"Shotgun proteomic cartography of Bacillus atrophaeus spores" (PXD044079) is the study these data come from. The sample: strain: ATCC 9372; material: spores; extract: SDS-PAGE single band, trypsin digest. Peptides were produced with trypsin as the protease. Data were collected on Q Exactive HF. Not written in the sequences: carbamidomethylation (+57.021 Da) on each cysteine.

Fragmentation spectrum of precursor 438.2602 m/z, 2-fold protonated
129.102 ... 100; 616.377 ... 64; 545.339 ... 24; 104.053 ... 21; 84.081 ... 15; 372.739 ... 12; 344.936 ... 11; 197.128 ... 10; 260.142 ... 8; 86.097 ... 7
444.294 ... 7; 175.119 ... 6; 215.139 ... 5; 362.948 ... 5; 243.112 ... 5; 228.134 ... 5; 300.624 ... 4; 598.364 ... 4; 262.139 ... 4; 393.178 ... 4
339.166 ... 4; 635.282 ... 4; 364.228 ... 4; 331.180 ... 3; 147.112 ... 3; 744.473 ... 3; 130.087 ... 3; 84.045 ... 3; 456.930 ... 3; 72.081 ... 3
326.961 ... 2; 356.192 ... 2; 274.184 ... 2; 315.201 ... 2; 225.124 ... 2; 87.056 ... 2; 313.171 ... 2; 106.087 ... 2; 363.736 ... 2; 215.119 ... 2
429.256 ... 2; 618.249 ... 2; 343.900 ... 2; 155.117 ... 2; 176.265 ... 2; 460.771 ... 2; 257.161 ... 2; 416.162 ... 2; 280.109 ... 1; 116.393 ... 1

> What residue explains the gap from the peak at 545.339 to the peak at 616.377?
It works out to 71.038, which fits alanine (A) (residue mass 71.037).

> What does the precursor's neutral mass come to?
Computed: 874.506 Da. Method: (m/z − 1.00728) × 2.

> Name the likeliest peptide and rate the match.
MKATGIVR
How sure: 99%

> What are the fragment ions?
mz,ion
72.081,immonium V
84.081,immonium K-NH3
86.097,immonium L/I
104.053,immonium M
175.119,y(1)
257.161,y(2)-NH3
260.142,b(2)
274.184,y(2)
313.171,b(3)-H2O
331.180,b(3)
363.736,y(7)-H2O(2+)
364.228,y(7)-NH3(2+)
372.739,y(7)(2+)
429.256,prec-H2O(2+)
444.294,y(4)
545.339,y(5)
598.364,y(6)-H2O
616.377,y(6)
744.473,y(7)

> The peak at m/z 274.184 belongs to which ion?
mz=274.184; ion=y(2); description=the last 2 residues (VR), charge 1+

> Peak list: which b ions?
b2 and b3.